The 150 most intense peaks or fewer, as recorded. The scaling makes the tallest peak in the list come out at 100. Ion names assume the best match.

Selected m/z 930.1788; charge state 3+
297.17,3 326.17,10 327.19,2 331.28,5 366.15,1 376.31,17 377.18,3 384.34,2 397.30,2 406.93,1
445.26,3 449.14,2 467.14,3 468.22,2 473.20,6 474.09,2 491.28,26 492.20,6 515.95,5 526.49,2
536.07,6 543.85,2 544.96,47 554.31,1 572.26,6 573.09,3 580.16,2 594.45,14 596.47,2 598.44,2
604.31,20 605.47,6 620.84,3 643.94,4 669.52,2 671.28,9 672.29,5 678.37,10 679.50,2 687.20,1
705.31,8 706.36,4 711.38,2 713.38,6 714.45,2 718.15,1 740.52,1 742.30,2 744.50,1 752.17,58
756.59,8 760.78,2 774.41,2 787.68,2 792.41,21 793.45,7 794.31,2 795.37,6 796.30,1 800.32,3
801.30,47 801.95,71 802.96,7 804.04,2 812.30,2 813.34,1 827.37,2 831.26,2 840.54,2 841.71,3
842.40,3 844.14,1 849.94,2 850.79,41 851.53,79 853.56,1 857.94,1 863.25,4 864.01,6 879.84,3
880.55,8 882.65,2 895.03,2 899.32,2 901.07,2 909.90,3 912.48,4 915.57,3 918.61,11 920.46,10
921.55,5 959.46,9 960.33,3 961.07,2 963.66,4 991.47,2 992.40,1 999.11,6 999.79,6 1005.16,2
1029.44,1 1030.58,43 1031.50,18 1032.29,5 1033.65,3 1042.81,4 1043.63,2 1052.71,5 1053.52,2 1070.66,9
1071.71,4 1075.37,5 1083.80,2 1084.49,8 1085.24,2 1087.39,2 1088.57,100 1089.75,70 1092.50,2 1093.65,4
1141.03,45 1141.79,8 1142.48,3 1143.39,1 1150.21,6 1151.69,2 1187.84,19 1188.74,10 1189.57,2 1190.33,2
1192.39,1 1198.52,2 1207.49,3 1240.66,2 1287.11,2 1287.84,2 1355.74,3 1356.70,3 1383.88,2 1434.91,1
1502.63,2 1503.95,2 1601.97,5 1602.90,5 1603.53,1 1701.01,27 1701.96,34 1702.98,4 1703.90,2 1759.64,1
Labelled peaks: 331.28 (b1); 376.31 (y1); 377.18 (y1 isotope); 491.28 (y2); 492.20 (y2 isotope); 544.96 (y9(2+)); 594.45 (y10(2+)); 604.31 (y3); 605.47 (y3 isotope); 643.94 (y11(2+)); 678.37 (b11(2+)); 705.31 (y4); 706.36 (y4 isotope); 752.17 (b12(2+)); 774.41 (y5-H2O); 792.41 (y5); 793.45 (y5 isotope); 801.30 (b13(2+)); 812.30 (b6); 813.34 (b6 isotope); 850.79 (b14(2+)); 915.57 (y16(2+)); 920.46 (y7); 921.55 (y7 isotope); 959.46 (b7); 960.33 (b7 isotope); 963.66 (b17(2+)); 991.47 (y8); 992.40 (y8 isotope); 999.11 (b18(2+)); 1030.58 (b8); 1031.50 (b8 isotope); 1070.66 (y9-H2O); 1071.71 (y9-H2O isotope); 1088.57 (y9); 1089.75 (y9 isotope); 1187.84 (y10); 1188.74 (y10 isotope); 1240.66 (b10); 1355.74 (b11); 1601.97 (b13); 1602.90 (b13 isotope); 1701.01 (b14); 1701.96 (b14 isotope)
Possible sequences: {"[TMT6plex]-TPPADTFAPLDFVVPAGASTLDK[TMT6plex]": "confident"}
Molecular formula: C123[13C]8H204N26[15N]2O38
Mass error: +1.6 ppm
Intensity explained: 59%
Cleavages seen: 17 of 22
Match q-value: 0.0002
From protein: ADPribosylglycohydrolase superfamily protein (PAPYR_3666, A0ABQ8UP89)
Species: Paratrimastix pyriformis
Precursor neutral mass: 2787.515 Da

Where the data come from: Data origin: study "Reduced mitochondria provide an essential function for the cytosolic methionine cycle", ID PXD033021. In terms of species, the sample is from Paratrimastix pyriformis. The digestion used trypsin. Precursors were fragmented using CID; instrument: Orbitrap Fusion. Fragment masses are of low resolution, good to about 0.5 m/z.